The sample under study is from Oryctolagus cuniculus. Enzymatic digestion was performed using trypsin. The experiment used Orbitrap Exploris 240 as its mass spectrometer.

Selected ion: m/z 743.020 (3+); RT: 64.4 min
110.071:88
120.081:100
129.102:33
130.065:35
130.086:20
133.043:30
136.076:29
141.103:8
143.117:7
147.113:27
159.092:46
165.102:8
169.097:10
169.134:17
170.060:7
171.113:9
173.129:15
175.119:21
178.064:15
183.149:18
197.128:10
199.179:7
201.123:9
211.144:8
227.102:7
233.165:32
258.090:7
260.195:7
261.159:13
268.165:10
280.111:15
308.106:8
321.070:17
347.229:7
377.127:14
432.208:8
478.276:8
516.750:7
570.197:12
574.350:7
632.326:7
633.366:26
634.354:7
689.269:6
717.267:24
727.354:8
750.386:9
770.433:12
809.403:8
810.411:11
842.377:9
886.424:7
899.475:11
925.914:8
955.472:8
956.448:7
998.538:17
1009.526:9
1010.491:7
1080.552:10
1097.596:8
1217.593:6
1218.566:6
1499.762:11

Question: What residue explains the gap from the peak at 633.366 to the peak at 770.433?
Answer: Gap: 137.067 | Match: histidine (H) | Residue mass: 137.059

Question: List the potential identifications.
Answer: LFC[+57.0215]C[+57.0215]FPSSMVVEHPEFLK
Probability correct: 99%

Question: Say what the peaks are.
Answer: 110.071 -> imm. H, 120.081 -> imm. F, 129.102 -> y1-H2O, 130.086 -> y1-NH3, 133.043 -> imm. C(cam), 147.113 -> y1, 233.165 -> a2, 260.195 -> y2, 261.159 -> b2, 633.366 -> y5, 750.386 -> y13 2+, 770.433 -> y6, 899.475 -> y7, 998.538 -> y8, 1080.552 -> y9-NH3, 1097.596 -> y9, 1499.762 -> y13

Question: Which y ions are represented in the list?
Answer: y1, y2, y5, y6, y7, y8, y9 and y13.

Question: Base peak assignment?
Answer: The ion at m/z 120.081 is imm. F, corresponding to the immonium ion of phenylalanine.

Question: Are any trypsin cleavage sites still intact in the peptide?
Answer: No site was missed.